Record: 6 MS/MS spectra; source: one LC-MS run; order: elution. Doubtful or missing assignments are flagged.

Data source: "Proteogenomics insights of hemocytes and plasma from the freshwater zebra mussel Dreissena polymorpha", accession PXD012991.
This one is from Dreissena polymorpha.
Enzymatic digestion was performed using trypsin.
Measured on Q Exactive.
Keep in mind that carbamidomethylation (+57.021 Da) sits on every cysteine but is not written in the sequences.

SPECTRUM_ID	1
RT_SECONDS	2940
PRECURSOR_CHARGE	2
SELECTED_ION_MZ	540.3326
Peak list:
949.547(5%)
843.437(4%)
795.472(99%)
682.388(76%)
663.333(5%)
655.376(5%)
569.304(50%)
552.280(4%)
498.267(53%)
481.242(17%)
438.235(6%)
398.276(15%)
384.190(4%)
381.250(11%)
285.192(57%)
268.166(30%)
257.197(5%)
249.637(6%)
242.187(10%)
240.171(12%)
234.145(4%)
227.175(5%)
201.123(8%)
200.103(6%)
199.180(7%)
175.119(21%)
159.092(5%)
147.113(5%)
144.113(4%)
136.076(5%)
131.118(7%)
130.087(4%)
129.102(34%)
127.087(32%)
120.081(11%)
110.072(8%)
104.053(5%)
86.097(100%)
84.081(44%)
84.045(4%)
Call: IK[+43.0058]IIAPPER
Confidence in the match: 90%
PTMs: carbamylation on K2 | Cleavages seen: 5 of 8 | Order taken from the database: I1-K2, P6-E8
Explained peaks: {"Imm-L/I": 86.097, "y7": 795.472, "y6": 682.388, "b2": 285.192, "y4": 498.267, "y5": 569.304, "b2-17": 268.166, "y1": 175.119, "y4-17": 481.242, "b3": 398.276, "b3-17": 381.250, "internal-II-28": 199.180, "y4^2": 249.637, "y8-17": 949.547, "a2": 257.197, "internal-II": 227.175, "Imm-E-18": 84.045, "y5-17": 552.280, "y3-17": 384.190}

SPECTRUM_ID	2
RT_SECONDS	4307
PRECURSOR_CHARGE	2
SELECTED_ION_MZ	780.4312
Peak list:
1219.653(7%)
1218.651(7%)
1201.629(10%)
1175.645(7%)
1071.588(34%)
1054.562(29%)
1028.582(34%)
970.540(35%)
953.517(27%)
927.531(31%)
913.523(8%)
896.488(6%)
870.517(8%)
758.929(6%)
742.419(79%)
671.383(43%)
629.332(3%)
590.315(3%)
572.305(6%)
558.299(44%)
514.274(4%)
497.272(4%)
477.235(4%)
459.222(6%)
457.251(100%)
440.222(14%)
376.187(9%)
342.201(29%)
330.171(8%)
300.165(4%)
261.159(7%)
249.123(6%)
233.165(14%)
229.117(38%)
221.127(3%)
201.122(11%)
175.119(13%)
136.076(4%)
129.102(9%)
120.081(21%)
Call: LDLFTGK[+43.0058]ALTPANR
Confidence in the match: 90%
PTMs: carbamylation on K7 | Cleavages seen: 10 of 13 | Order taken from the database: L1-D2, P11-N13
Explained peaks: {"y4": 457.251, "y7": 742.419, "y5": 558.299, "y6": 671.383, "b2": 229.117, "y9": 970.540, "y10": 1071.588, "b3": 342.201, "y10-17": 1054.562, "y9-17": 953.517, "Imm-F": 120.081, "internal-LF-28": 233.165, "y4-17": 440.222, "y1": 175.119, "a2": 201.122, "y11-17": 1201.629, "internal-DLF": 376.187, "y8": 913.523, "y11 M+1": 1219.653, "y11": 1218.651, "internal-LF": 261.159, "y8-17": 896.488, "b5-18": 572.305, "internal-FT": 249.123, "internal-GK[+43.0058]A": 300.165, "internal-DLFT": 477.235, "b6-18": 629.332, "b5": 590.315, "internal-FT-28": 221.127}

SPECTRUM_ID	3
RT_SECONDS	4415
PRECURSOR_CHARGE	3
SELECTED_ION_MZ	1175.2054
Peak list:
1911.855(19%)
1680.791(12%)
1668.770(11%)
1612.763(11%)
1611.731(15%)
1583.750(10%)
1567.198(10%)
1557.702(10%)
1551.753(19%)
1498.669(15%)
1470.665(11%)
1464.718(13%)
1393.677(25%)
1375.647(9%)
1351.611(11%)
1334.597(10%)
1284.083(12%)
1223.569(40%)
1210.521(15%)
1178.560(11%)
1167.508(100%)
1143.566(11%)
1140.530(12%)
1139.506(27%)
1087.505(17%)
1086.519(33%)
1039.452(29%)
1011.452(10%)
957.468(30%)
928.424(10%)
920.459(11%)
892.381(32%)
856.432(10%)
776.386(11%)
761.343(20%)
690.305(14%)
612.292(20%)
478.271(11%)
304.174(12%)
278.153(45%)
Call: FRCPEAMFQPSFLGME[+43.9898]SAGIHETTYNSIMK
Confidence in the match: 85%
PTMs: carboxylation on E16 | Cleavages seen: 20 of 29 | Order taken from the database: F1-R2, C3-E5, P10-S11, M15-E16, G19-I20, T24-N26, M29-K30
Explained peaks: {"b9": 1167.508, "y2": 278.153, "y10": 1223.569, "y9": 1086.519, "b7": 892.381, "y8": 957.468, "b8": 1039.452, "y12": 1393.677, "b6": 761.343, "y10^2": 612.292, "y14": 1551.753, "b13": 1611.731, "b12": 1498.669, "b21-18^2": 1210.521, "b5": 690.305, "y13": 1464.718, "b22^2": 1284.083, "b2": 304.174, "y14^2": 776.386, "b11": 1351.611, "y4": 478.271, "b14": 1668.770, "a12": 1470.665, "y7": 856.432, "a8": 1011.452, "y16^2": 928.424, "b23^2": 1334.597, "a13": 1583.750, "b27^2": 1567.198, "y12-18": 1375.647}

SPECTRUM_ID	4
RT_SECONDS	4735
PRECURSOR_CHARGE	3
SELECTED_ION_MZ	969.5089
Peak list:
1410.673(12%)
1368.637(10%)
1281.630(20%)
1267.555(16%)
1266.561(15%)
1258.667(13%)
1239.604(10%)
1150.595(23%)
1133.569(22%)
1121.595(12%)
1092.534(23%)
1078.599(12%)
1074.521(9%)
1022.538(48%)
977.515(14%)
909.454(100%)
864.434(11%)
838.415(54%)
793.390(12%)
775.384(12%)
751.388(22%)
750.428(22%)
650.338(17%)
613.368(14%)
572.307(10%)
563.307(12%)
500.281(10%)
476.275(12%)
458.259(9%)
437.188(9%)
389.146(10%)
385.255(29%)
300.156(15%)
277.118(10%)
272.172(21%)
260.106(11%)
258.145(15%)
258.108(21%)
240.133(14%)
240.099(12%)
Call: unidentified

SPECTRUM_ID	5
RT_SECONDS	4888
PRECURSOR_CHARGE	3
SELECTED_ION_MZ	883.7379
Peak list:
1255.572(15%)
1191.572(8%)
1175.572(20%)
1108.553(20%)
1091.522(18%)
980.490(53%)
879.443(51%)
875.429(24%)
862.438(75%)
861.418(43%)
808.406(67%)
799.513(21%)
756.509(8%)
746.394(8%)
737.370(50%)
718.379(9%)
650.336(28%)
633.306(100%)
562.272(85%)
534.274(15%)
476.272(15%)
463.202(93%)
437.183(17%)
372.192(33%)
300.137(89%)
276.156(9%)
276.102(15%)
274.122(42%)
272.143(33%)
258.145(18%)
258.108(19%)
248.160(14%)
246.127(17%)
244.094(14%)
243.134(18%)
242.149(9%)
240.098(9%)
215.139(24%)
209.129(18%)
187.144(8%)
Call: [+26.0157]-LCYVALDFEQEM[+15.9949]QTAASSSSLEK
Confidence in the match: 90%
PTMs: an acetaldehyde adduct on the N-terminus and oxidation on M12 | Cleavages seen: 14 of 22 | Order taken from the database: L1-C2, F8-M12, S20-L21, E22-K23
Explained peaks: {"b5": 633.306, "b3": 463.202, "b2": 300.137, "b4": 562.272, "y8": 808.406, "y10": 980.490, "y9": 879.443, "y7": 737.370, "b7": 861.418, "a2": 272.143, "y6": 650.336, "internal-LE-28": 215.139, "y11": 1108.553, "internal-EQ": 258.108, "y11-17": 1091.522, "y2-18": 258.145, "internal-LE": 243.134, "y4": 476.272, "internal-M[+15.9949]Q": 276.102, "a4": 534.274, "internal-EQ-18": 240.098, "y2": 276.156, "b6": 746.394}

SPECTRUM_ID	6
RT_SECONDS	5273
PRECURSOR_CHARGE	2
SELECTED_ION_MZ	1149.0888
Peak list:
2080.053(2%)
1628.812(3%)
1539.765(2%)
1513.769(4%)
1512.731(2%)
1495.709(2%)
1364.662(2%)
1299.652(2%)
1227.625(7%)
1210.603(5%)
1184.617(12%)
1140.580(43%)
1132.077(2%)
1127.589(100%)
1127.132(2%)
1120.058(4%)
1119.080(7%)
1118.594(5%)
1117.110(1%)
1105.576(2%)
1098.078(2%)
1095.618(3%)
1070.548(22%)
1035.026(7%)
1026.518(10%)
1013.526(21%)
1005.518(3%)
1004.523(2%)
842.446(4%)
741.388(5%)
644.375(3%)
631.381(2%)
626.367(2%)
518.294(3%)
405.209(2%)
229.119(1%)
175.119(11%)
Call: LDLAGRDLTDYMMK[+43.0058]ILTER
Confidence in the match: 90%
PTMs: carbamylation on K14 | Cleavages seen: 10 of 18 | Order taken from the database: L1-D2, L3-R6, L8-D10, Y11-M12, T17-E18
Explained peaks: {"precursor-17^2": 1140.580, "b10": 1070.548, "y1": 175.119, "y17-17^2": 1026.518, "y17^2": 1035.026, "y9": 1227.625, "y9-17": 1210.603, "b7": 741.388, "y4": 518.294, "y3": 405.209, "b6": 626.367, "b13": 1495.709, "b12": 1364.662, "y12-17": 1539.765, "y5": 631.381, "b2": 229.119}